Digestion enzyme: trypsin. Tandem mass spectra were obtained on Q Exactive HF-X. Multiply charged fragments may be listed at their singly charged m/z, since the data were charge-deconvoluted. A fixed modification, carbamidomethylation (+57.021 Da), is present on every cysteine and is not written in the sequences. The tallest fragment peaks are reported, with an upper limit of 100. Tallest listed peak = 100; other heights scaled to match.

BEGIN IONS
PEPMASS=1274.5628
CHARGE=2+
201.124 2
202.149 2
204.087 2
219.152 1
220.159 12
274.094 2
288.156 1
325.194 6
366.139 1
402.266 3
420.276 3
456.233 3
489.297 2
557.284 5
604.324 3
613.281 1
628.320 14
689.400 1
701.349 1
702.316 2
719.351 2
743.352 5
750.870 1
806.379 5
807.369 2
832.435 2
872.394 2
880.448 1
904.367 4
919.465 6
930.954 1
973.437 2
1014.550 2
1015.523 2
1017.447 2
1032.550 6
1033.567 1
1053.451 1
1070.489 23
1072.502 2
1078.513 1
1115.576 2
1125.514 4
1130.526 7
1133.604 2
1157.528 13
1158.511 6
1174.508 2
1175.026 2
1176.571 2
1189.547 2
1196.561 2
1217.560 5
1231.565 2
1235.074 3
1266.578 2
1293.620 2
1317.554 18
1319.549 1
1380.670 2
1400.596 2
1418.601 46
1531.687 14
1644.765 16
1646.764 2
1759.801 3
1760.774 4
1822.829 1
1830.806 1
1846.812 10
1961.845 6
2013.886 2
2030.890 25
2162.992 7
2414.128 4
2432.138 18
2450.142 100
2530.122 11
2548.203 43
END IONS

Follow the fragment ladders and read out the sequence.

The neutral mass calculated from the precursor m/z 1274.5628 and charge 2+ is 2547.111 Da.

y fragments, read from the C-terminus, starting with one water and one proton (19.018):
y ion 325.194: +306.176 = a gap (residues unknown)
y ion 456.233: +131.039 = M
y ion 557.284: +101.051 = T
y ion 628.320: +71.036 = A
y ion 743.352: +115.032 = D
y ion 872.394: +129.042 = E
y ion 973.437: +101.043 = T
y ion 1070.489: +97.052 = P
y ion 1157.528: +87.039 = S
y ion 1317.554: +160.026 = C(+57.02)
y ion 1418.601: +101.047 = T
y ion 1531.687: +113.086 = L/I
y ion 1644.765: +113.078 = L/I
y ion 1759.801: +115.036 = D
y ion 1961.845: +202.044 = a gap that fits D + S (order open)
Interval from the last y ion to the full peptide (MH+): 586.27 = a gap (residues unknown)

Start at 1.007 (a proton) and follow the b series from the N-terminus:
b2 201.124: +200.117 = a gap that fits L/I + S, or T + V (order open)
b3 288.156: +87.032 = S
b4 420.276: +132.120 = K(+4.03)
b ion 904.367: +484.091 = a gap (residues unknown)
b ion 1017.447: +113.080 = L/I
b ion 1130.526: +113.079 = L/I
b ion 1231.565: +101.039 = T

Across the two ladders, b 420.276 to the complement of y 1961.845: 167.00 = S(+79.97)

That gives [200.117 Da]SK[Label:2H(4)]S[Phospho][202.044 Da]DLLTCSPTEDATM[306.176 Da]; these steps do not settle the rest. Any L could be I.

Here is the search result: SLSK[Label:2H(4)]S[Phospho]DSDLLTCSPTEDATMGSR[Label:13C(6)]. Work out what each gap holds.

200.117: SL, 200.116 by calculation
202.044: DS, 202.059 by calculation
306.176: GSR[Label:13C(6)], 306.175 by calculation
Peptide mass: 2547.112 Da (calculated).

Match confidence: confident
Fragment annotation:
ion	m/z
y3	325.194
y4	456.233
y5	557.284
y6	628.320
y7	743.352
y8	872.394
y9	973.437
y10	1070.489
y11	1157.528
y12	1317.554
y13	1418.601
y14	1531.687
y15	1644.765
y16	1759.801
y17	1846.812
y18	1961.845
y21++	1174.508
b2	201.124
b3	288.156
b4	420.276
b8	904.367
b9	1017.447
b10	1130.526
b11	1231.565
y10-NH3	1053.451
y13-H2O	1400.596
y19-H3PO4	2030.890
y20-H3PO4	2162.992
y21-H3PO4++	1125.514
b4-H2O	402.266
b5-H3PO4	489.297
b6-H3PO4	604.324
b8-H3PO4	806.379
b9-H3PO4	919.465
b10-H3PO4	1032.550
b11-H3PO4	1133.604
b12-H3PO4	1293.620
b13-H3PO4	1380.670
b17-H3PO4	1822.829
internal SK[Label:2H(4)]-H2O	202.149
internal SK[Label:2H(4)]	220.159